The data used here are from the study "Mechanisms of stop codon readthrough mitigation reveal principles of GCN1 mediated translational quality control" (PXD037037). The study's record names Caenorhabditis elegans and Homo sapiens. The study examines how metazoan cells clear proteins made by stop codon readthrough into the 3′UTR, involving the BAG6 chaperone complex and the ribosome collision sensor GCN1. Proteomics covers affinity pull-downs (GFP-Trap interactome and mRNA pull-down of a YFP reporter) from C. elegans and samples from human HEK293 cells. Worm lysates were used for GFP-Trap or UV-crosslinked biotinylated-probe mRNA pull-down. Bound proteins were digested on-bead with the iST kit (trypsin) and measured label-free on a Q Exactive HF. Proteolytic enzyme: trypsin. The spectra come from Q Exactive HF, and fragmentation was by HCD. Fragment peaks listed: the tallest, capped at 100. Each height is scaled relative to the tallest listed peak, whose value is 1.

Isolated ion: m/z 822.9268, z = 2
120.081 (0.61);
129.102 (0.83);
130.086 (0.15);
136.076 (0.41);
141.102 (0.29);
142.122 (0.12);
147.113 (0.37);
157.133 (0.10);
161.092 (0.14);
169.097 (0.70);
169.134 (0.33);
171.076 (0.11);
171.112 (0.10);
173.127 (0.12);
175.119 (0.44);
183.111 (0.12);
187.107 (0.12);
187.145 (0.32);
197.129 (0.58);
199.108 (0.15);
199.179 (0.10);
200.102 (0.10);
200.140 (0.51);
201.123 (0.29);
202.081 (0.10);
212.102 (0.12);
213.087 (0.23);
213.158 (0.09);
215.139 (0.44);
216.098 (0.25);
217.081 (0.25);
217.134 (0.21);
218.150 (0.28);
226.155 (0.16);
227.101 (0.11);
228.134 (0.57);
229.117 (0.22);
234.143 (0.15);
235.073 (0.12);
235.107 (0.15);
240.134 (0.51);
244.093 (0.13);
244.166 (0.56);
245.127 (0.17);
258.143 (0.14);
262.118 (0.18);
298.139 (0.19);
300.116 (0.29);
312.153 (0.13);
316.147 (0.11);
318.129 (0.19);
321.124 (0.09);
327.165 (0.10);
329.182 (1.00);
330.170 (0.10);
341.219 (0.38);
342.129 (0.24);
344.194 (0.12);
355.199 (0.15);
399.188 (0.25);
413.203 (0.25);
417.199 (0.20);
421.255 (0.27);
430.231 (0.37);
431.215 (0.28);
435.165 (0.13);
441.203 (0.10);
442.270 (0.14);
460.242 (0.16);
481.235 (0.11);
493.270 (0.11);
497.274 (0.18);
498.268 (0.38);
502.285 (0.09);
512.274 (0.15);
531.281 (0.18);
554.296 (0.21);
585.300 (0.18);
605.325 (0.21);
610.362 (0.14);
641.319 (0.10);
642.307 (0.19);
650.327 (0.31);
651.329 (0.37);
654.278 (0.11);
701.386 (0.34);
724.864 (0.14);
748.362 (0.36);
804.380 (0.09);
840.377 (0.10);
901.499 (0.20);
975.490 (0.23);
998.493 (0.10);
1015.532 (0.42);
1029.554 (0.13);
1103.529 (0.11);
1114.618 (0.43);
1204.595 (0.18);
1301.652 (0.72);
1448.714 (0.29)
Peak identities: y1 = 175.119 | y4 = 498.268 | y5 = 585.300 | y6 = 748.362 | y8 = 975.490 | y10 = 1204.595 | y11 = 1301.652 | y11^2 = 651.329 | y12 = 1448.714 | y12^2 = 724.864 | b2 = 197.129 | b3 = 344.194 | a2 = 169.134 | int(PTQ) = 327.165 | int(PTQNI) = 554.296 | F immonium = 120.081 | Y immonium = 136.076
Potential peptides:
1. VPFPTQNIYSPPER (0.99)
Modified residues: none
Formula: C76H113N19O22
Explained intensity: 23%
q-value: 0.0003
Precursor neutral mass: 1643.839 Da
Stretches of unproven order: V1-P2, T5-Q6, N7-I8, P11-E13
Likely also present: ITDTVVNSIGLASEPK [z=2] - y1 = 147.113 | b2 = 215.139 | y2 = 244.166 | b4 = 431.215 | y4 = 460.242 | y5 = 531.281 | y7 = 701.386 | y9 = 901.499 | y11 = 1114.618